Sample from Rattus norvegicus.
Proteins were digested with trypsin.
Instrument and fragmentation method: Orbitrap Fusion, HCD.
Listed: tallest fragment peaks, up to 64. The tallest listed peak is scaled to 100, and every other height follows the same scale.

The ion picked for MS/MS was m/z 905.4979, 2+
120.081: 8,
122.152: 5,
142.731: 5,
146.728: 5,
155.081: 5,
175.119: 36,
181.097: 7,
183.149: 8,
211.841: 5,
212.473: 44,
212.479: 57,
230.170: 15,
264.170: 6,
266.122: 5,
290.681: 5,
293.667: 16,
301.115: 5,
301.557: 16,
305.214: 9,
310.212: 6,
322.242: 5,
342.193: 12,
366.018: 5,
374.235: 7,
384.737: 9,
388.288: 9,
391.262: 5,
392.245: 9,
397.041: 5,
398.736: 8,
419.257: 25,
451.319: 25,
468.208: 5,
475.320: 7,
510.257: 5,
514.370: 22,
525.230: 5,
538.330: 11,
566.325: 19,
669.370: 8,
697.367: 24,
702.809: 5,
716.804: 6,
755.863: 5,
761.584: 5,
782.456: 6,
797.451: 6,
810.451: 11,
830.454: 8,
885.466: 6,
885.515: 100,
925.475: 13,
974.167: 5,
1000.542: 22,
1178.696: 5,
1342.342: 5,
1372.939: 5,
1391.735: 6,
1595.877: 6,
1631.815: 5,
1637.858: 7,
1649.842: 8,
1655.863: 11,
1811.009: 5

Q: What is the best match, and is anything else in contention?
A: [TMTpro]-NFMLDANGELLIR, probability 0.99

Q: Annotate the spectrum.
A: {"y8": 885.515, "y1": 175.119, "b1": 419.257, "b3": 697.367, "y4": 514.370, "y9": 1000.542, "b2": 566.325, "b5": 925.475, "a2": 538.330, "b4": 810.451, "tag ion": 305.214, "y7-H2O(2+)": 398.736, "immonium F": 120.081, "a3": 669.370, "y12": 1391.735, "y7-NH3": 797.451, "a4": 782.456, "DAN internal": 301.115, "a1": 391.262}

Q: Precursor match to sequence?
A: A theoretical m/z of 905.4962 puts the error at +1.8 ppm.